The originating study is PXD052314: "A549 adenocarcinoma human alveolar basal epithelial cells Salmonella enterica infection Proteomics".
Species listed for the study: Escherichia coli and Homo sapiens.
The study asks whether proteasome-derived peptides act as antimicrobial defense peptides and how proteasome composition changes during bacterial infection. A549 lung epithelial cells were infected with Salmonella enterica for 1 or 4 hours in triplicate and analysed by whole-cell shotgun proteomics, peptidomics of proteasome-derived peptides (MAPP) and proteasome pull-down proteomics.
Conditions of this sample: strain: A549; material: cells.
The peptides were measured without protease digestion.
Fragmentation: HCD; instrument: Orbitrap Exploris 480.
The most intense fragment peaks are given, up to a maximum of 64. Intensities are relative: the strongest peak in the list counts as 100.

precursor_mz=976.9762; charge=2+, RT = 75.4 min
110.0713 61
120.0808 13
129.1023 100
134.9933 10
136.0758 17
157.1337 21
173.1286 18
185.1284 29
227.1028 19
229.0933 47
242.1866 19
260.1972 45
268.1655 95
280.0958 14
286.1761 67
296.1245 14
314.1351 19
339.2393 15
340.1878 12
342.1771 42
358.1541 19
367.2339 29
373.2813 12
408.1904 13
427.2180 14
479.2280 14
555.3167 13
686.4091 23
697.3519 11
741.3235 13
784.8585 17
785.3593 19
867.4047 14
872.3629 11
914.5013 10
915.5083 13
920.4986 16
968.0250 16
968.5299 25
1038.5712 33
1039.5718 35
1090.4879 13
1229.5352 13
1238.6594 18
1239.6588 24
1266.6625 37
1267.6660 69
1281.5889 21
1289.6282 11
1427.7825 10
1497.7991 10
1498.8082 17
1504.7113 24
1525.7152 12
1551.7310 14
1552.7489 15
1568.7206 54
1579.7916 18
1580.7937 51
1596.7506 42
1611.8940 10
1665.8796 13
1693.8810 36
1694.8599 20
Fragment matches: 120.08 = immonium F, 157.13 = a2, 185.13 = b2, 268.17 = b3-H2O, 286.18 = b3, 340.19 = internal PEL, 367.23 = b4-H2O, 427.22 = internal TVPE, 479.23 = y4, 697.35 = internal PELTQQ, 741.32 = y6, 784.86 = y13^2, 785.36 = y13^2 iso1, 872.36 = y7, 1229.54 = y10, 1568.72 = y13
Peptide: ALTVPELTQQMFDSKNM
Confidence: 60%
Not ruled out: ALTVPELTQQMFDAKNM(ox) [25%]
The evidence is split between these peptides.
Probably mixed in: NNLLAGLRGEPMPSELKL [z=2] - 229.09 = b2, 260.20 = y2, 342.18 = b3, 373.28 = y3, 686.41 = y6, 914.50 = y8, 1038.57 = b10, 1266.66 = b12, 1579.79 = b15